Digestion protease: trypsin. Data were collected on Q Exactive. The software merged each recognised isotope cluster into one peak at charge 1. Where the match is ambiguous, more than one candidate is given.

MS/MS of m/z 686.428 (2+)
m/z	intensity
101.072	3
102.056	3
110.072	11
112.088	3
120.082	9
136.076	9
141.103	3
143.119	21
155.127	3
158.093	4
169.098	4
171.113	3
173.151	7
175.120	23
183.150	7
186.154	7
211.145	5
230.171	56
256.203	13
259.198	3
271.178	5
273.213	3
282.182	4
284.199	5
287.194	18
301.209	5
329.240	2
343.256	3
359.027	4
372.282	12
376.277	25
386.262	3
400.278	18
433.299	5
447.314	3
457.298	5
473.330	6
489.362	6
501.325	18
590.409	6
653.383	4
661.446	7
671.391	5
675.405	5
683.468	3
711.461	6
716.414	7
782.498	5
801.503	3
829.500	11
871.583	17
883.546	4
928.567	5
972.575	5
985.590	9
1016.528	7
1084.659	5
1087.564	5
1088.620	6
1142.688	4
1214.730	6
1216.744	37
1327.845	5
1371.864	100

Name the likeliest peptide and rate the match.
(+229.16)-GLGTTGLVGVIR
Confidence: 0.99

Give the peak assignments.
112.09 is immonium R-17, 158.09 is y1-17, 175.12 is y1, 230.17 is tag ion, 259.20 is a1, 271.18 is y2-17, 287.19 is b1, 372.28 is a2, 400.28 is b2, 457.30 is b3, 716.41 is b6, 801.50 is a7, 829.50 is b7, 928.57 is b8, 972.58 is y10, 985.59 is b9, 1084.66 is b10, 1371.86 is precursor